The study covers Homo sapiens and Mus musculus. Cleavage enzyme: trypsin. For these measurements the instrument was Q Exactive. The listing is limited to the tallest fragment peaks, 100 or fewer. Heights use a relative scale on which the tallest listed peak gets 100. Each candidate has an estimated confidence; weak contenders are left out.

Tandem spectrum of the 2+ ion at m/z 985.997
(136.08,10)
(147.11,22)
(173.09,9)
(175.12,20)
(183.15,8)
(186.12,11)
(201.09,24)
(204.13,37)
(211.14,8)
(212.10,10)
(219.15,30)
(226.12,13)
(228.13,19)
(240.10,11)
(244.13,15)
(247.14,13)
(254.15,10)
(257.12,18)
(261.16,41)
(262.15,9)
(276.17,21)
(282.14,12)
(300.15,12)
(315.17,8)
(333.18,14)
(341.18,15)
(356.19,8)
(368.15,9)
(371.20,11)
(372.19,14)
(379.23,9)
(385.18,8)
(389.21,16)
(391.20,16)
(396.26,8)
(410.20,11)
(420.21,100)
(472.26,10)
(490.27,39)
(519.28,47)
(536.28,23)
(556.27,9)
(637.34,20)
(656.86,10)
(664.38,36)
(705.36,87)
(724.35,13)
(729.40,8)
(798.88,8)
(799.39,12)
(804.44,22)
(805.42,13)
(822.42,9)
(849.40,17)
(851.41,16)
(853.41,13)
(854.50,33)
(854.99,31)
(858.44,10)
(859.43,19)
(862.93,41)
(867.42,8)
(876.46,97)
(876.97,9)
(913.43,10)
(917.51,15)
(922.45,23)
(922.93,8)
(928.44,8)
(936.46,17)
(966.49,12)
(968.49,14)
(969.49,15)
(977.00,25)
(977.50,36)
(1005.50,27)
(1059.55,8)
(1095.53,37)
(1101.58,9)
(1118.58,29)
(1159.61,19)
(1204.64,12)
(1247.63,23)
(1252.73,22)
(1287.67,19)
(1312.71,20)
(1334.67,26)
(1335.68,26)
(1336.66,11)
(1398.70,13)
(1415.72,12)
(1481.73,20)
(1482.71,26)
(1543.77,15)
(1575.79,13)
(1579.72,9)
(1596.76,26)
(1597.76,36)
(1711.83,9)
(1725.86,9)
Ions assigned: 147.11 = y1, 219.15 = a2, 244.13 = y2-17, 247.14 = b2, 261.16 = y2, 341.18 = internal-PDK, 371.20 = y3-18, 372.19 = y3-17, 389.21 = y3, 391.20 = internal-FKD, 472.26 = b4-18, 490.27 = b4, 536.28 = y4, 637.34 = b5, 664.38 = y5, 798.88 = y13^2+, 853.41 = b7, 858.44 = y7-18, 859.43 = y7-17, 862.93 = y14^2+, 876.46 = y7, 936.46 = y15^2+, 966.49 = b8, 977.00 = precursor-18^2+, 977.50 = precursor-18^2+ M+1, 1005.50 = y8, 1095.53 = b9, 1118.58 = y9, 1247.63 = y10, 1334.67 = y11, 1335.68 = y11 M+1, 1481.73 = y12, 1579.72 = y13-17, 1596.76 = y13, 1597.76 = y13 M+1
Peptide candidates:
* VFKDFSELEPDKFQNK 0.99
Modified residues: none
Chemical formula: C91H135N21O28
Monoisotopic mass: 1969.9785 Da
Matched intensity: 44%
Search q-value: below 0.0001
Observed mass: 1969.979 Da
Order taken from the database: P10-D11